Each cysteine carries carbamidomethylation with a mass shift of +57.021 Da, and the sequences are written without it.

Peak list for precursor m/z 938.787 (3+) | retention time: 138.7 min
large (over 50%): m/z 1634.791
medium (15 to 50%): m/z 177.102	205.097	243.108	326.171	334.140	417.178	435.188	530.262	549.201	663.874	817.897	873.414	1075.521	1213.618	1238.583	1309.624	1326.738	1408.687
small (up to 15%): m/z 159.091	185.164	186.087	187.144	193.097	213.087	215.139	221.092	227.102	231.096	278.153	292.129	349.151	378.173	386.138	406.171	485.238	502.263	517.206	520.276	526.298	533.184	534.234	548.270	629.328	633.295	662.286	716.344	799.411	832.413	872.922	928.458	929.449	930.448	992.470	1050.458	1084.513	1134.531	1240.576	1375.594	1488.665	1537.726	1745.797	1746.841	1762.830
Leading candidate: GFETLVNAGYQPEVAYFECLHELK
Confidence: 99%
Mods: only the fixed ones | Molecular formula: C129H188N30O39S | Calculated mass: 2813.3371 Da | Intensity explained: 71% | Backbone bonds with an ion: 16 of 23 | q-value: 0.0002 | Protein: Ketol-acid reductoisomerase (NADP(+)) (ilvC, O67289) | Location: 210-233 | Taxon: Aquifex aeolicus | Measured neutral mass: 2813.339 Da | Specificity: one end was not made by the enzyme
Labelled peaks:
1634.791 y13
1309.624 y10
177.102 a2
205.097 b2
1238.583 y9
817.897 y13^2+
1075.521 y8
530.262 b5-H2O
417.178 b4-H2O
873.414 y14-NH3^2+
435.188 b4
326.171 internal-PEV
334.140 b3
1408.687 y11
243.108 internal-NAG
799.411 y6
213.087 internal-ET-H2O
186.087 internal-NA
227.102 internal-PE
292.129 internal-YQ
526.298 y4
928.458 y7
406.171 internal-NAGY
520.276 a5
548.270 b5
215.139 internal-TL
872.922 y14-H2O^2+
193.097 internal-GY-CO
1537.726 y12
221.092 internal-GY
629.328 b6-H2O
1084.513 y18^2+
1745.797 y14-NH3
187.144 internal-TL-CO
349.151 internal-GYQ
832.413 b8
231.096 internal-ET
1762.830 y14

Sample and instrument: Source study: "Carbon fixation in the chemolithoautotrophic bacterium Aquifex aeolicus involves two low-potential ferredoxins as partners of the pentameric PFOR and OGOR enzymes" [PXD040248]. The sample was sourced from Aquifex aeolicus. Recorded for this sample: strain: VF5; material: cells; medium: SME mineral medium with thiosulfate under H2/CO2; time: late exponential phase; extract: total protein extract (5% SDS), S-Trap digestion. Digestion of the proteins employed trypsin. The spectra come from Q Exactive, and fragmentation was by HCD.